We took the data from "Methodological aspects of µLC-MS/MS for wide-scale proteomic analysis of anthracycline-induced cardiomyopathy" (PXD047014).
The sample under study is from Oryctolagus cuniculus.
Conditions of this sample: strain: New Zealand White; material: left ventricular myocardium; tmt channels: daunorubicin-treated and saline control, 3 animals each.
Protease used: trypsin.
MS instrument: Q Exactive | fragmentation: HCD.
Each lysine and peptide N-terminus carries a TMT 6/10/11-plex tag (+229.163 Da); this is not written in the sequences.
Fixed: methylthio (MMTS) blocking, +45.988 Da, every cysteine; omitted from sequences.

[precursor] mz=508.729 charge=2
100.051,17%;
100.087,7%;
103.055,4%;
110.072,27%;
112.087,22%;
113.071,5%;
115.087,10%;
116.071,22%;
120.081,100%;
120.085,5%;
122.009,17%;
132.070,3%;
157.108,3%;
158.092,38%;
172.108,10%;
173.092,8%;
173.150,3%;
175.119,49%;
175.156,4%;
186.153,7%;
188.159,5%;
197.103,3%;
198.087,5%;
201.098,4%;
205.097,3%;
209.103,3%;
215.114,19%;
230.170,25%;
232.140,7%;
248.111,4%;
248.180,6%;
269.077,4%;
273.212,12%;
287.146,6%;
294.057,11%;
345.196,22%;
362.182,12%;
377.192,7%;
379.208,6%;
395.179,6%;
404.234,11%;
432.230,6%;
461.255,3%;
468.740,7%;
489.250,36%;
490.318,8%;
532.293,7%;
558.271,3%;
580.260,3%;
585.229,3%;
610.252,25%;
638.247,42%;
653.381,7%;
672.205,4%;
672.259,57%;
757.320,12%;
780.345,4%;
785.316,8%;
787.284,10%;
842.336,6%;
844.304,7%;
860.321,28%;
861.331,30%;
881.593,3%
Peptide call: DSGCFGR
Probability correct: 0.99
Matched intensity: 61%; Bonds covered: 6 of 6; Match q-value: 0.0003; Order taken from the database: none
Fragment ions: {"112.087": "immonium R-NH3", "120.081": "immonium F", "157.108": "y1-H2O", "158.092": "y1-NH3", "175.119": "y1", "205.097": "internal-FG", "215.114": "y2-NH3", "230.170": "cleaved tag", "232.140": "y2", "294.057": "internal-SGC", "345.196": "b1", "362.182": "y3-NH3", "379.208": "y3", "404.234": "a2", "432.230": "b2", "461.255": "a3", "489.250": "b3", "585.229": "y5", "610.252": "a4", "638.247": "b4", "672.259": "y6", "757.320": "a5", "785.316": "b5", "842.336": "b6"}